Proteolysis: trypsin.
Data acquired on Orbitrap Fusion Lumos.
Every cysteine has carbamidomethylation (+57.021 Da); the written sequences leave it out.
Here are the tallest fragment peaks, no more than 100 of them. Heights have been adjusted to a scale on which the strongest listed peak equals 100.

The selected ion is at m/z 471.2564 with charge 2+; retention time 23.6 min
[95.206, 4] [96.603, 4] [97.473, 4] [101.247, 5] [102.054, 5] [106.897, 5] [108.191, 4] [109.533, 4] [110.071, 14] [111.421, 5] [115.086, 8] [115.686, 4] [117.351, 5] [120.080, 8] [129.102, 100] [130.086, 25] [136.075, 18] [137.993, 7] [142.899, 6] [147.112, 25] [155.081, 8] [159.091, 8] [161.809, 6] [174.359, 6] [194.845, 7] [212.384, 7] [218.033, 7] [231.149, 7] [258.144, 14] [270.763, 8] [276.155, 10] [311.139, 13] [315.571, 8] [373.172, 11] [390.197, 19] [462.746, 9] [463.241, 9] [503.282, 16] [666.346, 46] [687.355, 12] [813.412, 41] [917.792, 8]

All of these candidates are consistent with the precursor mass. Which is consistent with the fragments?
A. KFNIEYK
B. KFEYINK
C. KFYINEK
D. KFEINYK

Best fit: C
Matched b and y ions stand at 3 for A, 3 for B, 6 for C and 3 for D.

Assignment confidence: almost certain, 99%
Explained peaks: Imm-E = 102.054; Imm-F = 120.080; y1-H2O = 129.102; y1-NH3 = 130.086; Imm-Y = 136.075; y1 = 147.112; y2-H2O = 258.144; y2 = 276.155; int FY = 311.139; y3-NH3 = 373.172; y3 = 390.197; precursor-NH3++ = 462.746; y4 = 503.282; y5 = 666.346; y6 = 813.412